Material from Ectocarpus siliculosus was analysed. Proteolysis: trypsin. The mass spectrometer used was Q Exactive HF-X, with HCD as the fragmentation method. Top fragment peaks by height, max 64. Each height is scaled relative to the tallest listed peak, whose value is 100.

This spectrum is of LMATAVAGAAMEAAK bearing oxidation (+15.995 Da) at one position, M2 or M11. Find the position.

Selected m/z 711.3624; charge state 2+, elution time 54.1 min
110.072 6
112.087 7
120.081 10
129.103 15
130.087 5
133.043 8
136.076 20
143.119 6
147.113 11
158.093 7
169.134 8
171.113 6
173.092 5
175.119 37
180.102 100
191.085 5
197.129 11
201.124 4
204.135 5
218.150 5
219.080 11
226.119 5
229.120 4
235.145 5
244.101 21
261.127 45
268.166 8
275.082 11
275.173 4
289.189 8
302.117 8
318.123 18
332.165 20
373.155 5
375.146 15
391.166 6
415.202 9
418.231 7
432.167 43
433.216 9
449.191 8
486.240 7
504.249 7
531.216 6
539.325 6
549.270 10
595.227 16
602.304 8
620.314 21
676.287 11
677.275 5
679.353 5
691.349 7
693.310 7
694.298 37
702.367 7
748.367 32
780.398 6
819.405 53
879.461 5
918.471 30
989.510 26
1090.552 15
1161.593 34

M2 is the modified position, so the peptide reads LM[+15.9949]ATAVAGAAMEAAK. Putting the modification on M2 matches b2 at 261.127, y9 at 819.405 and y13 at 1161.593; putting it on M11 does not.

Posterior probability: 99%
Matched peaks: 147.113 y1 | 218.150 y2 | 289.189 y3 | 418.231 y4 | 549.270 y5 | 620.314 y6 | 691.349 y7 | 748.367 y8 | 819.405 y9 | 918.471 y10 | 989.510 y11 | 1090.552 y12 | 1161.593 y13 | 261.127 b2 | 332.165 b3 | 433.216 b4 | 504.249 b5 | 129.103 y1-18 | 130.087 y1-17 | 201.124 y2-17 | 602.304 y6-18 | 197.129 b2-64 | 268.166 b3-64 | 415.202 b4-18 | 486.240 b5-18 | 143.119 AV-28 internal | 171.113 AV internal | 173.092 AT internal | 191.085 M[+15.9949]A-28 internal | 219.080 M[+15.9949]A internal | 391.166 M[+15.9949]ATA internal